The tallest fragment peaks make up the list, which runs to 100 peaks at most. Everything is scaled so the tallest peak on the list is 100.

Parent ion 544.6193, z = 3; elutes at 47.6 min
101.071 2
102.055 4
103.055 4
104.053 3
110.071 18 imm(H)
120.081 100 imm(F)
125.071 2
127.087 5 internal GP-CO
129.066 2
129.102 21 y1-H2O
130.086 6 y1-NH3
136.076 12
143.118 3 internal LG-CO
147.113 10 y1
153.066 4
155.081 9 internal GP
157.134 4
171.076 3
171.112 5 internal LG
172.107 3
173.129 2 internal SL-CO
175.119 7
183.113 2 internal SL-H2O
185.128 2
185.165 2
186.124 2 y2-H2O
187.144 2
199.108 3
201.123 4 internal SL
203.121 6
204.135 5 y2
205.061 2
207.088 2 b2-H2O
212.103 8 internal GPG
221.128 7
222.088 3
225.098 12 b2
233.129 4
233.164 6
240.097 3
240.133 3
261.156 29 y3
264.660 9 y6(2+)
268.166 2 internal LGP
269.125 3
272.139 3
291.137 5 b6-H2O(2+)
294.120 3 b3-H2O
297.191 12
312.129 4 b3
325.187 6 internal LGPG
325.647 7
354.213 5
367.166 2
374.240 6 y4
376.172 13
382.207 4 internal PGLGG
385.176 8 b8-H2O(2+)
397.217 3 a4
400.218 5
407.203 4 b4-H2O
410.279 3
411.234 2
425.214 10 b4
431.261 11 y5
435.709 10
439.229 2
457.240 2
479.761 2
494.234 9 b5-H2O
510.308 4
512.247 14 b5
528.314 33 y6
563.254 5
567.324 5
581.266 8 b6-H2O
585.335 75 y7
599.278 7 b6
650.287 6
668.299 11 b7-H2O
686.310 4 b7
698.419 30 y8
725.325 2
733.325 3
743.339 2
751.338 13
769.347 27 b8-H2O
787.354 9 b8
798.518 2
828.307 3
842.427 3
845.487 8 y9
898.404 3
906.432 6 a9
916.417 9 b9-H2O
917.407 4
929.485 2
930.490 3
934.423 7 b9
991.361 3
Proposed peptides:
  HSSLSSSTFLGPGLGGK 0.99
Modified residues: none | Formula: C71H114N20O24 | Theoretical neutral mass: 1630.8315 Da | Intensity explained: 71% | Backbone bonds with an ion: 15 of 16 | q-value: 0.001 | Source protein: Transcription factor E2-alpha (TCF3, P15923) | Residues: 85-101 | Neutral mass: 1630.836 Da | Termini: one end was not made by the enzyme

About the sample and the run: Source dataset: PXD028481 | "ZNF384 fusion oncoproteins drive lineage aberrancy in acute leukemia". The biological material was derived from Homo sapiens. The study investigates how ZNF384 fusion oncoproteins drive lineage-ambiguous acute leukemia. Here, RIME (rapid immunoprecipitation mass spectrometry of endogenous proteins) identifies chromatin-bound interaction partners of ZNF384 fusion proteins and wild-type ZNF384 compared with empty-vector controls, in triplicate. The peptides result from digestion with trypsin. Tandem mass spectra were obtained on Q Exactive by means of HCD fragmentation.